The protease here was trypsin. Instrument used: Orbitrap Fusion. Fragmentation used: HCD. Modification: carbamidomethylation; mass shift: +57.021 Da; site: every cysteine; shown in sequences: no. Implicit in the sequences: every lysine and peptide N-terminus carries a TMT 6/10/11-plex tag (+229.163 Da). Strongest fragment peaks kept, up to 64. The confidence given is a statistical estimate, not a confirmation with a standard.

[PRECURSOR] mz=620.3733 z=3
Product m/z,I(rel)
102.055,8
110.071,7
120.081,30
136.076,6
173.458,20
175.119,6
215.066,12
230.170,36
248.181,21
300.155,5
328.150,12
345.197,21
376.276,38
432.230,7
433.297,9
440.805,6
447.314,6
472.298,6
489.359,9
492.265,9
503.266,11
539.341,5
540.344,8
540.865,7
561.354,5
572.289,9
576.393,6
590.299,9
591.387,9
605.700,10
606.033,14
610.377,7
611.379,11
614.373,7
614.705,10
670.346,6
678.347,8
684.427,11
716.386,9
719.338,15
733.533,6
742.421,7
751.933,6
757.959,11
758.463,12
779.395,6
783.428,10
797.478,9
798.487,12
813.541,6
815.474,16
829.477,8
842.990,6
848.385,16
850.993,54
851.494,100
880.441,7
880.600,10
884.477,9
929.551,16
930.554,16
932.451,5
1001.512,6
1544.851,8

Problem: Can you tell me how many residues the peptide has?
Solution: It contains 9 residues.

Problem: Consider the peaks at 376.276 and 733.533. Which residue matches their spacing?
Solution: The match is lysine (K) with a TMT 6/10/11-plex tag: gap 357.257, residue mass 357.258.

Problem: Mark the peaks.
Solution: 120.081: immonium F; 230.170: cleaved tag; 345.197: b1; 376.276: y1; 440.805: y3++; 492.265: b2; 540.865: y5++; 591.387: y6++; 614.373: p-H2O+++; 614.705: p-H2O+++ isotope; 678.347: b3; 684.427: y7++; 733.533: y2; 742.421: b8++; 757.959: y8++; 758.463: y8++ isotope; 779.395: b4; 880.441: b5; 880.600: y3

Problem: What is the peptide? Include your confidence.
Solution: DFWTTVFKK (0.99)

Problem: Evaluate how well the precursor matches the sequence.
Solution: Theory gives m/z 620.3727; the error is then +1.0 ppm.